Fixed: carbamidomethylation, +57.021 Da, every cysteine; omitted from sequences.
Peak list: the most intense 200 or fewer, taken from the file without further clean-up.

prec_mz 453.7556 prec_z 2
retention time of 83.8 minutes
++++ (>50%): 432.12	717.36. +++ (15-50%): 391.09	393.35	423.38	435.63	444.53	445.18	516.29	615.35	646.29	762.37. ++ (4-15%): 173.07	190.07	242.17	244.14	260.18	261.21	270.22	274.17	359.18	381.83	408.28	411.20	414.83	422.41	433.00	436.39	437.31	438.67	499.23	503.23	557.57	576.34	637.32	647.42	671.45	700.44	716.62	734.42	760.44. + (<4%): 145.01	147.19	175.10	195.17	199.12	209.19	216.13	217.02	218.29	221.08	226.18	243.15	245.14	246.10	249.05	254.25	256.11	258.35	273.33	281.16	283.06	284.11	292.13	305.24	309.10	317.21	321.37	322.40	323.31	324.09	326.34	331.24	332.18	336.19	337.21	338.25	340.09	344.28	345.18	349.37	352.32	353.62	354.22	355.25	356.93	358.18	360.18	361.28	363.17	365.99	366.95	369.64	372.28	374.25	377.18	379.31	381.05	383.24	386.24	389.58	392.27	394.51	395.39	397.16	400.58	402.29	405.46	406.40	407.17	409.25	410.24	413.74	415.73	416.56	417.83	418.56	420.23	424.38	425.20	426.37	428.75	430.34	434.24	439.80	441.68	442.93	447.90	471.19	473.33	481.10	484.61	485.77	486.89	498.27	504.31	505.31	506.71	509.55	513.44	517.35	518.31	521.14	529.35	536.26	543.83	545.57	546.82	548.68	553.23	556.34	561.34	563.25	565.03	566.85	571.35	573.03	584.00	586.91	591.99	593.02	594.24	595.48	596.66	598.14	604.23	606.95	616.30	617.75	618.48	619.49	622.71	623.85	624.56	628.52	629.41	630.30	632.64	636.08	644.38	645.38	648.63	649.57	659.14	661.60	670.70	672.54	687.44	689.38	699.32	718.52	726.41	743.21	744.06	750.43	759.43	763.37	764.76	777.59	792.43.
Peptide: [+43.0058]-TFVNAALK (90%)
Chemical formula: C41H67N11O12; Calculated monoisotopic mass: 905.4971 Da; Intensity explained: 22%; Cleavages seen: 7 of 7; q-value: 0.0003; Source protein: S-adenosylmethionine decarboxylase proenzyme (speH, O34426); Protein positions: 29-36; Organism: Bacillus subtilis; Order not fixed by the main ion series: none
Peaks accounted for:
145.01,b1
242.17,y2-H2O
260.18,y2
274.17,b2-H2O
292.13,b2
331.24,y3
391.09,b3
392.27,b3 iso1
402.29,y4
444.53,prec-H2O^2
516.29,y5
517.35,y5 iso1
576.34,b5
615.35,y6
616.30,y6 iso1
760.44,b7
762.37,y7
763.37,y7 iso1

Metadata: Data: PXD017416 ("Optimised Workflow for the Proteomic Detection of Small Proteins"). Sample source (organism): Bacillus subtilis subsp. subtilis str. 168. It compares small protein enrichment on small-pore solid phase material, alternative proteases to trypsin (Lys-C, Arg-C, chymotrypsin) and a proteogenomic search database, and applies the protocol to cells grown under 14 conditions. Recorded for this sample: strain: 168 trp+; material: cells; extract: Lys-C digest; method: LTQ Orbitrap Elite, CID. Protein cleavage by trypsin. Ion dissociation was performed by CID. Fragment m/z values are accurate only to about 0.5.